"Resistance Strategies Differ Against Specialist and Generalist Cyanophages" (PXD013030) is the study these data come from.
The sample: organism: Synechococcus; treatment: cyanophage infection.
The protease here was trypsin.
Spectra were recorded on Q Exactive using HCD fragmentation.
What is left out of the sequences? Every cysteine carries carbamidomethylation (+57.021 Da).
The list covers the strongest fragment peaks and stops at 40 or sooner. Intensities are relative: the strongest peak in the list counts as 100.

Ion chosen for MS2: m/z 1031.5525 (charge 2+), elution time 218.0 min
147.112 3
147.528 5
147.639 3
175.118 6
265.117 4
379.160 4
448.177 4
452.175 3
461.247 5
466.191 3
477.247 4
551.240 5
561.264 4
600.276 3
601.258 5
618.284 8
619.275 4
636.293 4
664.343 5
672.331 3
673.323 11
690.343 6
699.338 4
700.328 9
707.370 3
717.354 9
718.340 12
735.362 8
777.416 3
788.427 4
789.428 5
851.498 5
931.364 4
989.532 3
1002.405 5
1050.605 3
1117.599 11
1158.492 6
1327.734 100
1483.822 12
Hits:
1. TYNSLGVPIGATVQAIQAMK, very high
Modifications: none
Chemical formula: C91H152N24O28S
Calculated mass: 2061.0929 Da
Precursor mass error: -1.2 ppm
Backbone bonds with an ion: 11 of 19
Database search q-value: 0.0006
Specificity: one end was not made by the enzyme
Residues the ladder does not order: T1-Y2, P8-I9, G10-A11, T12-V13, Q14-I16, Q17-M19
Peaks accounted for: 147.112 y1 +K; 477.247 y4 +QAM; 789.428 y7 +QAI; 989.532 y9 +TV; 1117.599 y11 +GA; 1327.734 y13 +PI; 1483.822 y15 +GV; 265.117 b2 +TY; 379.160 b3 +N; 466.191 b4 +S; 636.293 b6 +LG; 735.362 b7 +V; 448.177 b4-H2O; 561.264 b5-H2O; 618.284 b6-H2O; 619.275 b6-NH3; 717.354 b7-H2O; 718.340 b7-NH3; 707.370 a7